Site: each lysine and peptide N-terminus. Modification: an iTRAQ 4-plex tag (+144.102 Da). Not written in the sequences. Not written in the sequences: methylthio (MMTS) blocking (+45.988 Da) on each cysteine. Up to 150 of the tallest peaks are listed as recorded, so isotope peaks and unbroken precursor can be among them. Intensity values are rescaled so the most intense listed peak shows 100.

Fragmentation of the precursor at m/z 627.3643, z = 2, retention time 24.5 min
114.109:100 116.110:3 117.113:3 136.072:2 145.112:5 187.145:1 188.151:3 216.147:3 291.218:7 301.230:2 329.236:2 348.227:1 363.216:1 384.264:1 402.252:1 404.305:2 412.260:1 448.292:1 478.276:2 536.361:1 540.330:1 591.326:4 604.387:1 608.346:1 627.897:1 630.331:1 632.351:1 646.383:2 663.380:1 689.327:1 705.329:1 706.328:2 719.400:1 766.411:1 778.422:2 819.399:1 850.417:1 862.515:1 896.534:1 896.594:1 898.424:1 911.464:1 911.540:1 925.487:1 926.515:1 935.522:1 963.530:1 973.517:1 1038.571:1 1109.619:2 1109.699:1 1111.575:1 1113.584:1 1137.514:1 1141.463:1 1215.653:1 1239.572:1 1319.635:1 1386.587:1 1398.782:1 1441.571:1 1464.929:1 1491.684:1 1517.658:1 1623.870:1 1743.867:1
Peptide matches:
1) ALFDQMLK (99%)
Calculated monoisotopic mass: 1252.7093 Da
Precursor mass error: +3.8 ppm
Intensity explained: 76%
Backbone bonds with an ion: 6 of 7
Residues the ladder does not order: Q5-M6
Fragment ions:
114.109: reporter
116.110: reporter
117.113: reporter
188.151: a1
216.147: b1
291.218: y1
301.230: a2
329.236: b2
404.305: y2
591.326: b4
646.383: y4-17
778.422: y5
850.417: b6
925.487: y6
1038.571: y7

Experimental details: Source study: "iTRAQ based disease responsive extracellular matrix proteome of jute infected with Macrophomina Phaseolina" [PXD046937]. Source species: Corchorus olitorius. The study asks how the extracellular matrix (cell wall) proteome of jute seedlings changes over time after infection with the stem rot fungus Macrophomina phaseolina. An uninfected control and samples taken at 24, 48 and 96 hours post infection were labelled with iTRAQ 4-plex, pooled, split by SCX into eight fractions and analysed by LC-MS/MS, with four biological replicates described. Recorded for this sample: run type: fraction series; material: seedling extracellular matrix; extract: CaCl2-extracted cell wall proteins; itraq mix: uninfected control (114), Macrophomina phaseolina infected 24 h (115), 48 h (116), 96 h (117); fraction: SCX fraction 1. Digestion: trypsin. Instrument of acquisition: TripleTOF 6600.